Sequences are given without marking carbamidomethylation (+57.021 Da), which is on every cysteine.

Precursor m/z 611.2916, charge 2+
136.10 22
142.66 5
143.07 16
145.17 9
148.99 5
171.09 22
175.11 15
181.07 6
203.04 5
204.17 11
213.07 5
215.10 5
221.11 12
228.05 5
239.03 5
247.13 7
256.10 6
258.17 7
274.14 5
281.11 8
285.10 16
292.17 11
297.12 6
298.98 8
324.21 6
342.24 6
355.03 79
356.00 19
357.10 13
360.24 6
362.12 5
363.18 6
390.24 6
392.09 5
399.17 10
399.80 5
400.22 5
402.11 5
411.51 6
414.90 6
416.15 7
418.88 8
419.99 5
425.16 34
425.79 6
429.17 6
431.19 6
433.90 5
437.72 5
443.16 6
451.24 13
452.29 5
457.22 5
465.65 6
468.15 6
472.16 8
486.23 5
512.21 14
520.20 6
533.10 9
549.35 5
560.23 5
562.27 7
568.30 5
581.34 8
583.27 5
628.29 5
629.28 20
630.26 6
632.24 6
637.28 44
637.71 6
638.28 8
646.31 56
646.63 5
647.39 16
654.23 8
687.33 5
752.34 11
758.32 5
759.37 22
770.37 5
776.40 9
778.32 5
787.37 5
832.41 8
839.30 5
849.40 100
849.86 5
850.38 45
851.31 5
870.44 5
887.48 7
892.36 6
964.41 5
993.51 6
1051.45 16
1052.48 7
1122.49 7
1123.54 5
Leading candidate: VASDPN(+0.98)GELYR
Probability correct: 95%
Calculated monoisotopic mass: 1220.5673 Da
Error: +1.1 ppm
Cleavages seen: 8 of 10
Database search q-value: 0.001
Source protein: PfkB (Tery_3284, Q10ZC8)
Protein positions: 88-98
Taxon: Trichodesmium erythraeum
Neutral mass: 1220.569 Da
Residues the ladder does not order: G7-E8, L9-Y10
Labelled peaks: Y immonium 136.10 | a2 143.07 | b2 171.09 | y1 175.11 | b3 258.17 | b4-H2O 355.03 | b4-H2O M+1 356.00 | y7 2+ 425.16 | y3 451.24 | b6-NH3 568.30 | y5 637.28 | y6 752.34 | y7-NH3 832.41 | y7 849.40 | y8 964.41 | y9 1051.45 | y9 M+1 1052.48 | y10 1122.49 | y10 M+1 1123.54

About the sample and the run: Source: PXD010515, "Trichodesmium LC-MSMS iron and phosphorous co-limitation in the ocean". In terms of species, the sample is from Trichodesmium erythraeum IMS101. Sample conditions: strain: IMS101. Protease used: trypsin. Recorded on Orbitrap Fusion. Low-resolution MS/MS; allow 0.5 m/z on fragment masses.